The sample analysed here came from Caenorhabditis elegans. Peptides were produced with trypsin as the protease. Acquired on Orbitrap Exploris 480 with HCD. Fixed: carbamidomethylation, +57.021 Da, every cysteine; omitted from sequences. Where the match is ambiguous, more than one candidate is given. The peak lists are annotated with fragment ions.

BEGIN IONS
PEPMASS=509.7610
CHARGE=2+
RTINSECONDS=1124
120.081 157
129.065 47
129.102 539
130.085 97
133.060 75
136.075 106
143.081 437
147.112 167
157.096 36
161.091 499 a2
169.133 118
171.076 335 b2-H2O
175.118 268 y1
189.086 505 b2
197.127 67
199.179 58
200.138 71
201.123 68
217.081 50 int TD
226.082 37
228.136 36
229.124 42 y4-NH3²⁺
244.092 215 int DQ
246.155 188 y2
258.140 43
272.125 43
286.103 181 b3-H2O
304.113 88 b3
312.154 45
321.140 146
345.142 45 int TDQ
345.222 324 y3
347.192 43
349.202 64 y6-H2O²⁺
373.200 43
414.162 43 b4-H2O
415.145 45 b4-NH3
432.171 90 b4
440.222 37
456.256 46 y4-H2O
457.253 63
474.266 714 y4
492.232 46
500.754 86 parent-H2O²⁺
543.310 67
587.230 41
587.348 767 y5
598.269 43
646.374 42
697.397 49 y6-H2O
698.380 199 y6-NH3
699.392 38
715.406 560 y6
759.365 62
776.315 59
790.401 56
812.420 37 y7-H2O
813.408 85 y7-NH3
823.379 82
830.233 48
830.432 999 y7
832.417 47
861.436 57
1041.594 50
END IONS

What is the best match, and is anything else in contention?
STDQLEVAR
ID confidence: 0.99

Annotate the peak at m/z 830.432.
The ion y7 accounts for m/z 830.432: the last 7 residues (DQLEVAR), charge 1+.